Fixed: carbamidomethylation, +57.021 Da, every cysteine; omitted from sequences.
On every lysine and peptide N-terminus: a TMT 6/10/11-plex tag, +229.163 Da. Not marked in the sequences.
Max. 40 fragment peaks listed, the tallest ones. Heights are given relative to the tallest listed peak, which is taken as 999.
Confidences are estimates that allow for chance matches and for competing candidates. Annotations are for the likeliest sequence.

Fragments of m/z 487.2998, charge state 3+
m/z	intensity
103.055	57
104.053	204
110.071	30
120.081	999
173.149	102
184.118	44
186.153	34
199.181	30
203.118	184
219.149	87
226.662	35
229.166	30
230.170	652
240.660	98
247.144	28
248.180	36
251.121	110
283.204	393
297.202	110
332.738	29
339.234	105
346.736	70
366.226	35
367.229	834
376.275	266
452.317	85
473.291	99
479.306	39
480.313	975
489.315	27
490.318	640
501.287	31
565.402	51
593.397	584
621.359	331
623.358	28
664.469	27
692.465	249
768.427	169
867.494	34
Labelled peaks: 104.053 imm M, 110.071 imm H, 120.081 imm F, 184.118 b1(2+), 219.149 int. VF-CO, 230.170 cleaved tag, 240.660 b2(2+), 247.144 int. VF, 297.202 b3(2+), 339.234 a1, 346.736 b4(2+), 367.229 b1, 376.275 y1, 452.317 a2, 473.291 y2-NH3, 480.313 b2, 490.318 y2, 565.402 a3, 593.397 b3, 621.359 y3, 664.469 a4, 692.465 b4, 768.427 y4, 867.494 y5
Call: HLIVFMNK (confident)
Modified residues: only the fixed ones
Error: -0.8 ppm
Explained intensity: 85%

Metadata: Cleavage enzyme: trypsin. Mass spectrometer Q Exactive, fragmentation HCD.